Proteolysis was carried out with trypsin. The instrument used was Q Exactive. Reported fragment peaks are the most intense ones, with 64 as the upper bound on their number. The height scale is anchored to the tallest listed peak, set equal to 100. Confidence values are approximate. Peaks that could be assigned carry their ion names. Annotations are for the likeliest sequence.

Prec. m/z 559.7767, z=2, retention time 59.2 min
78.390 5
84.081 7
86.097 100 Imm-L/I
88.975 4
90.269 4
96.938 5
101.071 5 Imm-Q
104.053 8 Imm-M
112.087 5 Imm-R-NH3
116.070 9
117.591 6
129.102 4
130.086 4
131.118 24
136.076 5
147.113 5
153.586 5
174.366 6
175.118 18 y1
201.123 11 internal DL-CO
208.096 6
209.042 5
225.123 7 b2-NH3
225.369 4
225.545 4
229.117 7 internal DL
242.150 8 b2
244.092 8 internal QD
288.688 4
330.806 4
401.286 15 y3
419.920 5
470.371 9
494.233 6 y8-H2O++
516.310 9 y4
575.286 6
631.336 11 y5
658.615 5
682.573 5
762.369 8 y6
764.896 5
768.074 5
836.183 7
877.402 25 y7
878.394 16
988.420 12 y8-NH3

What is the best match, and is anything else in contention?
1. LQDMDDLLR	secure, 99%

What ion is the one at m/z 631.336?
That's y5 at m/z 631.336, in other words the last 5 residues (DDLLR), charge 1+.

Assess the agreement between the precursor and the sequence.
Using the theoretical m/z of 559.7792, one obtains an error of -4.4 ppm.

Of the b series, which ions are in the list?
b2.

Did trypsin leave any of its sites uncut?
Zero missed sites.